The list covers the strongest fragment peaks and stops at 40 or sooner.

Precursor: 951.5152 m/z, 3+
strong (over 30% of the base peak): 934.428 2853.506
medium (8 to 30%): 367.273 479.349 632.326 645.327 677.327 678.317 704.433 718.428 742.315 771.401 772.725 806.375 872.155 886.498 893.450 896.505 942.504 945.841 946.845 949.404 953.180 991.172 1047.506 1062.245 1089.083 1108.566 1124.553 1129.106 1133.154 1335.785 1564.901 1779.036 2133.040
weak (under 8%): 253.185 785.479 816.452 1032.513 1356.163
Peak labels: y5+ 677.327, y6+ +E 806.375, y7+ +Q 934.428, y8+ +L 1047.506, y10++ +EL 645.327, y17+ 2133.040, b11+ 1335.785, prec-NH3+++ 945.841
Proposed peptide: (+26.02)-LLLLLQDKDKEVEELLQEIQC(+57.02)EK
Reliability: 35%
Runners-up: something else 65%

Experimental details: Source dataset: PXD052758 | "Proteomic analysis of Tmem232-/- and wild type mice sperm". Taxonomy: Mus musculus. Enzyme: trypsin. Analysis was carried out on timsTOF Pro. Fragment m/z values are singly charged equivalents where a charge could be assigned, and as recorded otherwise.